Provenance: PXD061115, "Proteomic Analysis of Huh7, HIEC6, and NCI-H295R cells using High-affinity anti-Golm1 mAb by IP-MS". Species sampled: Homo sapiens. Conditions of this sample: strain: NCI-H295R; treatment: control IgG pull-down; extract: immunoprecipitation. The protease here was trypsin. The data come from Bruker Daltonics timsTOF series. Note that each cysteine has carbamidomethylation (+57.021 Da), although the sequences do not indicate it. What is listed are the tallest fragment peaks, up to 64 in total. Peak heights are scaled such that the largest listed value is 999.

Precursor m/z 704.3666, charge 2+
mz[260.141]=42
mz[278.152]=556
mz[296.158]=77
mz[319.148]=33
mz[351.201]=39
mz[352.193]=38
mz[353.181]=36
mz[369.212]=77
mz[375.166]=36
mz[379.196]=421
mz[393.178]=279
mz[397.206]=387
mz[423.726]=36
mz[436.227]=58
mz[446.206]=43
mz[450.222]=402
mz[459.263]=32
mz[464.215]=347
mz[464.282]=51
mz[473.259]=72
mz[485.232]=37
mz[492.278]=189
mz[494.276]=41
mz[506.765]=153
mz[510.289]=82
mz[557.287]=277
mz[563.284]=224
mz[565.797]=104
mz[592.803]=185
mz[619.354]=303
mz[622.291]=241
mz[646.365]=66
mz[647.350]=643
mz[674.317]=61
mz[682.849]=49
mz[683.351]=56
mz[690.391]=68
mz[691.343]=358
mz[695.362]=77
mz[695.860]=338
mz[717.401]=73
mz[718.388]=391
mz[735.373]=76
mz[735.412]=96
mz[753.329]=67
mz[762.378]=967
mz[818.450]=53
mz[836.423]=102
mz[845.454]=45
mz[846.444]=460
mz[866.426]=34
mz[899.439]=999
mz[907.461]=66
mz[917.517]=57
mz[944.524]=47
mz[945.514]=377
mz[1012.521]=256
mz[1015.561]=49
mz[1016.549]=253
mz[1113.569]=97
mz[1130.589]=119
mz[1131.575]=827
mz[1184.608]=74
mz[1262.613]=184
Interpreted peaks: none
Peptide candidates: no peptide assigned
Precursor neutral mass: 1406.719 Da